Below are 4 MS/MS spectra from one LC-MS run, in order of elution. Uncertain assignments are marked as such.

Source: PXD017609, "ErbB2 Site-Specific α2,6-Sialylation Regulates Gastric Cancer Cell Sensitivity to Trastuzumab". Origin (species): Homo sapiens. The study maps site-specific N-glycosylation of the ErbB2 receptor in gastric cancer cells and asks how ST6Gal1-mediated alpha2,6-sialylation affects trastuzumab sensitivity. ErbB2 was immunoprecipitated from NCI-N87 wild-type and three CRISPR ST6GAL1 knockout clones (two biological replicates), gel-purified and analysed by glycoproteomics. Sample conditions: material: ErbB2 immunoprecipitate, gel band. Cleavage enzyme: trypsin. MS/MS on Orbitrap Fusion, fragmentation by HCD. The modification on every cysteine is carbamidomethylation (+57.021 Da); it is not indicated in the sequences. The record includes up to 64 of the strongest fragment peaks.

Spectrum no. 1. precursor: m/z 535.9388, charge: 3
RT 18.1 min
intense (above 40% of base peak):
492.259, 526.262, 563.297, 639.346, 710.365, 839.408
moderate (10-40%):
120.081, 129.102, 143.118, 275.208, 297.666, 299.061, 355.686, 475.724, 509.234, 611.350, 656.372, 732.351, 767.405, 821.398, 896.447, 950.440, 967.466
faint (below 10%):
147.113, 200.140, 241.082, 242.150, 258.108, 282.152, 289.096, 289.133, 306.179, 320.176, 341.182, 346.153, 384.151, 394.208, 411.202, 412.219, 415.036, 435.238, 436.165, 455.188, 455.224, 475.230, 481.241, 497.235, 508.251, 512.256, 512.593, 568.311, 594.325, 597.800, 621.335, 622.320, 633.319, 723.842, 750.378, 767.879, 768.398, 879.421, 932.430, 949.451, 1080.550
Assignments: b6 at 526.262; y7 at 839.408; y6 at 710.365; y5 at 563.297; b7 at 639.346; y4 at 492.259; Imm-F at 120.081; y8-NH3 at 950.440; y8 at 967.466; b9 at 896.447; y7-H2O at 821.398; b8 at 767.405; y1-H2O at 129.102; b6-NH3 at 509.234; a7 at 611.350; y6++ at 355.686; y8-NH3++ at 475.724; a2 at 143.118; y2 at 275.208; internal-CK at 289.133; y7-H2O++ at 411.202; b7-NH3 at 622.320; internal-AGC at 289.096; y11++ at 633.319; b5-H2O at 394.208; b5 at 412.219; y3 at 435.238; b9-NH3 at 879.421; b6-H2O at 508.251; internal-QE at 258.108; y5++ at 282.152; b7-H2O at 621.335; b4 at 341.182; y10++ at 597.800; internal-IQ at 242.150; y4-NH3 at 475.230; y9 at 1080.550; b8-NH3 at 750.378; internal-GCK at 346.153; y1 at 147.113; internal-FAGC at 436.165; y8-H2O at 949.451
Proposed sequence: AVT[-18.0106]SANIQEFAGCKK (50%); or AVTS[-18.0106]ANIQEFAGCKK (35%)
From protein: Receptor tyrosine-protein kinase erbB-2 (ERBB2, P04626)
Protein positions: 355-369

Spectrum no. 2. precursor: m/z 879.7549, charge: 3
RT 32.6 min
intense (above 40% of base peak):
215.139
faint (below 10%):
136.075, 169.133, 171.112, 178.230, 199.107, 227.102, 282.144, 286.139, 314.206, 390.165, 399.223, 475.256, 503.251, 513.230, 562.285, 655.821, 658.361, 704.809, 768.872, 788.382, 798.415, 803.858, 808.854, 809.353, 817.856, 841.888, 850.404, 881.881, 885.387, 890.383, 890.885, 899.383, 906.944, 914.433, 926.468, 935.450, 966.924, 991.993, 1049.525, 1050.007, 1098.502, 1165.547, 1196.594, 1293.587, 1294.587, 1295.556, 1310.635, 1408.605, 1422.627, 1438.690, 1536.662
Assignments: y2 at 215.139; internal-PEY at 390.165; internal-PE at 227.102; b10-H3PO4 at 926.468; b15 at 1536.662; internal-PST at 286.139; internal-LGLD at 399.223; Imm-Y at 136.075; b15-H3PO4 at 1438.690; b17++ at 881.881; internal-PPS at 282.144; internal-PT at 199.107; b14 at 1422.627; b13 at 1293.587; y3 at 314.206; internal-PTAEN at 513.230; internal-LG at 171.112; internal-PEYL at 503.251; b16-NH3++ at 808.854; b18-H3PO4++ at 914.433
Proposed sequence: GAPPSTFKGT[+79.9663]PTAENPEYLGLDVPV (55%); or GAPPS[+79.9663]TFKGTPTAENPEYLGLDVPV (20%); or GAPPST[+79.9663]FKGTPTAENPEYLGLDVPV (10%)
From protein: Receptor tyrosine-protein kinase erbB-2 (ERBB2, P04626)
Protein positions: 1231-1255

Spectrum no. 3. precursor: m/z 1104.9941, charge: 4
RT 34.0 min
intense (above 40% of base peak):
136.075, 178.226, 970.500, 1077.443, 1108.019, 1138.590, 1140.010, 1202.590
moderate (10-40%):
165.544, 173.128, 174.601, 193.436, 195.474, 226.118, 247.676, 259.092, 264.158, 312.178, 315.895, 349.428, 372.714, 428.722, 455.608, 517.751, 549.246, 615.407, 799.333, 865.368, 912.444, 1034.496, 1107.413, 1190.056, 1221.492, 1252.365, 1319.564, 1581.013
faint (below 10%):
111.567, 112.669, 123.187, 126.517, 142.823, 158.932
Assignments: y12-CH4SO at 1138.590; y12 at 1202.590; y21-CH4SO++ at 1108.019; y21++ at 1140.010; y10-CH4SO at 970.500; Imm-Y at 136.075; y10 at 1034.496; y10++ at 517.751; y2 at 312.178; internal-APG at 226.118; b12 at 1319.564; b10 at 1107.413; a2 at 173.128
Proposed sequence: SLLEDDDM[+15.9949]GDLVDAEEYLVPQQGFFCPDPAPGAGGM[+15.9949]VHHR (25%); or SLLEDDDM[+15.9949]GDLVDAEEYLVPQQGFFCPDPAP[+15.9949]GAGGMVHHR (10%)

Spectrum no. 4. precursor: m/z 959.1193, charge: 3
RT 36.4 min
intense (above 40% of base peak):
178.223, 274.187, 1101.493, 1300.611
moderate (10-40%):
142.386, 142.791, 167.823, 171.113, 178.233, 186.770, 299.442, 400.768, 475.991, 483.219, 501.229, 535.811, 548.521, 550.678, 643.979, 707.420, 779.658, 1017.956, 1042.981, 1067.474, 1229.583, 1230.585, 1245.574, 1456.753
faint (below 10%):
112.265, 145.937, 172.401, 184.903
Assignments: y2 at 274.187; y9 at 1101.493; y11 at 1300.611; b5 at 501.229; y10 isotope at 1230.585; y10 at 1229.583; y20++ at 1245.574; y16++ at 1017.956; b5-H2O at 483.219; b2 at 171.113
Proposed sequence: LGSQDLLNWCM[+15.9949]QIAKGM[+31.9898]SYLEDVR (25%); or LGSQDLLNW[+15.9949]CMQIAKGM[+31.9898]SYLEDVR (10%)